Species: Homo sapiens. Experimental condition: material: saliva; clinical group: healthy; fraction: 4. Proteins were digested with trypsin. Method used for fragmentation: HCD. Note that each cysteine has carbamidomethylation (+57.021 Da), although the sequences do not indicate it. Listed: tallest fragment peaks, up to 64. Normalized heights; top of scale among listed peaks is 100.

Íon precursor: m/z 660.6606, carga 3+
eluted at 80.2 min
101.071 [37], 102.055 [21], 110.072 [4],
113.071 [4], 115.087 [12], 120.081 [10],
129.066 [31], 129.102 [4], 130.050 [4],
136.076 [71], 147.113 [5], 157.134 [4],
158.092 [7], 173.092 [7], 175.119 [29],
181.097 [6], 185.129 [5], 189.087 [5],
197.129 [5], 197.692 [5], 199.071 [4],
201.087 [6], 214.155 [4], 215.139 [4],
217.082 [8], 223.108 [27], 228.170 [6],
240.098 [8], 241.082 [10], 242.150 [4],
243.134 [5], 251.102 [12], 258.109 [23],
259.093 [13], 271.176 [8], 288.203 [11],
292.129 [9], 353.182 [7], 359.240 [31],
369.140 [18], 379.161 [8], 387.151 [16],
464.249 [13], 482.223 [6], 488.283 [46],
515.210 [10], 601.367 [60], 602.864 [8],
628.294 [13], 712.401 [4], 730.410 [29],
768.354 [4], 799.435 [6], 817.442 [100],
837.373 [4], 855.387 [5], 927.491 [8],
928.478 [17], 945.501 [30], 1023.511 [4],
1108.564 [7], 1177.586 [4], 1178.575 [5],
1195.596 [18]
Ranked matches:
1. GAEEQLR[Deamidated]SYQSELEALR | very strong
Chemical formula: C83H134N24O32 | Calculated monoisotopic mass: 1978.9596 Da | Precursor error: +0.2 ppm | Matched intensity: 90% | Cleavages seen: 15 of 16 | Taxon: Homo sapiens | Measured neutral mass: 1978.960 Da
Identified fragments: y7 at 817.44, Imm-Y at 136.08, y5 at 601.37, y4 at 488.28, a2 at 101.07, y3 at 359.24, b2 at 129.07, y8 at 945.50, y6 at 730.41, y1 at 175.12, SY-CO internal at 223.11, b3 at 258.11, Imm-E at 102.06, y10 at 1195.60, b4-H2O at 369.14, y8-NH3 at 928.48, b4 at 387.15, y8-H2O^2 at 464.25, b6 at 628.29, EE internal at 259.09, SY internal at 251.10, y2 at 288.20, EE-H2O internal at 241.08, b5 at 515.21, YQ internal at 292.13, y8-H2O at 927.49, SYQ internal at 379.16, b3-H2O at 240.10, y2-NH3 at 271.18, SE internal at 217.08, AE-CO internal at 173.09, y1-NH3 at 158.09, y9 at 1108.56, AE internal at 201.09, y7-H2O at 799.44, AL internal at 185.13, b8-NH3 at 855.39, EL internal at 243.13, y10-NH3 at 1178.58, SE-CO internal at 189.09, b7-NH3 at 768.35, QL internal at 242.15, SE-H2O internal at 199.07, QL-CO internal at 214.16, y10-H2O at 1177.59, y6-H2O at 712.40, EL-CO internal at 215.14, AL-CO internal at 157.13